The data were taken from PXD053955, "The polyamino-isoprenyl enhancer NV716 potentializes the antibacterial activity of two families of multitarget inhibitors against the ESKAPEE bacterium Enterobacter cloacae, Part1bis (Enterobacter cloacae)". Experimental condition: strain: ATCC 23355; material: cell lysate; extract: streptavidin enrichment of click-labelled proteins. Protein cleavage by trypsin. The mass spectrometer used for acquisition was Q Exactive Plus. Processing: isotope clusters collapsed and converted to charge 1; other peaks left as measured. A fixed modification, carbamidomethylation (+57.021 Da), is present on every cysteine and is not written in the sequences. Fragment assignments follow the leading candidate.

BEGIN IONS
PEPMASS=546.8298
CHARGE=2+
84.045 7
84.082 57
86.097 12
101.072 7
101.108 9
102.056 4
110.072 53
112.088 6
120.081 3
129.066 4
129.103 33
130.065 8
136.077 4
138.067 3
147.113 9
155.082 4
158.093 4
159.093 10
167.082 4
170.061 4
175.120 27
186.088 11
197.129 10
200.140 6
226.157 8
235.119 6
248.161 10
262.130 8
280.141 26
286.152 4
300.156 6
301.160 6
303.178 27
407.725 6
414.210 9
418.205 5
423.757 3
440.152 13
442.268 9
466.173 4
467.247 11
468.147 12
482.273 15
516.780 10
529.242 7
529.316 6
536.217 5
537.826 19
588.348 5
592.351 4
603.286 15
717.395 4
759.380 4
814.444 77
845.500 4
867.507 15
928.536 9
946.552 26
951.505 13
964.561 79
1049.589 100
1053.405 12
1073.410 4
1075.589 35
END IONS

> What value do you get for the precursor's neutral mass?
1091.645 Da; that is (m/z − 1.00728) times 2.

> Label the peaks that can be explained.
y1: 147.113
y2: 248.161
y4: 482.273
y8: 867.507
y9: 964.561
b2: 226.157
b8: 845.500
b9: 946.552
y1-H2O: 129.103
b9-H2O: 928.536
a1: 101.108
precursor-H2O(2+): 537.826
immonium K-NH3: 84.082
immonium L/I: 86.097
immonium H: 110.072

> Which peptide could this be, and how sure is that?
#1 KPGSIKPHTK, secure

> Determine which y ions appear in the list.
y1, y2, y4, y8 and y9.

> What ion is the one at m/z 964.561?
You are looking at y9 at m/z 964.561, which corresponds to the last 9 residues (PGSIKPHTK), charge 1+.

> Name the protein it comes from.
Elongation factor Tu (tuf, A0A6S5JRU8), residues 295 to 304; it is shared, with other genes numbering 2.

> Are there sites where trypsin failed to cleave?
None present.